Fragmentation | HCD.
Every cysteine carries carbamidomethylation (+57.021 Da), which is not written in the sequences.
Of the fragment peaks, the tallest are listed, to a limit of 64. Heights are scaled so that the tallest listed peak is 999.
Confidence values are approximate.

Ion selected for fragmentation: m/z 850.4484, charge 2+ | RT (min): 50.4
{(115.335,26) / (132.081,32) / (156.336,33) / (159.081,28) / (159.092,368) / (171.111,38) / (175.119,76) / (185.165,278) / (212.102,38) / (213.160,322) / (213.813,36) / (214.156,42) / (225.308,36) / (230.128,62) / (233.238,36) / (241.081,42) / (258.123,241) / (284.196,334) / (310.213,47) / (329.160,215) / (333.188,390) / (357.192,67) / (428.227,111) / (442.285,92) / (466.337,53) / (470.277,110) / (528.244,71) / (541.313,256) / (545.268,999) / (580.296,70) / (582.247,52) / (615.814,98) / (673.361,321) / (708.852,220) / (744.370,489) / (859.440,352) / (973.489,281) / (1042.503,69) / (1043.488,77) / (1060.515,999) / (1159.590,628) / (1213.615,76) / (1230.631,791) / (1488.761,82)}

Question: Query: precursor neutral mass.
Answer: It is 1698.882 Da, since (m/z − 1.00728) × 2 gives that value.

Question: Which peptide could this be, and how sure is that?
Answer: LVAWAVSNWKPDSAR
Posterior probability: 99%

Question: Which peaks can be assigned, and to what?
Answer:
- W immonium, 159.09
- int VA, 171.11
- y1, 175.12
- a2, 185.17
- b2, 213.16
- int AW-CO, 230.13
- int AW, 258.12
- b3, 284.20
- int AWA, 329.16
- y3, 333.19
- int VAW, 357.19
- int VAWA, 428.23
- b4, 470.28
- y5-NH3, 528.24
- b5, 541.31
- y5, 545.27
- y10^2, 580.30
- y11^2, 615.81
- y6, 673.36
- y12^2, 708.85
- y13^2, 744.37
- y7, 859.44
- y8, 973.49
- y9-H2O, 1042.50
- y9-NH3, 1043.49
- y9, 1060.52
- y10, 1159.59
- y11, 1230.63

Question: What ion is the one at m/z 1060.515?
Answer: The peak at m/z 1060.515 is the ion y9, which here means the last 9 residues (SNWKPDSAR), charge 1+.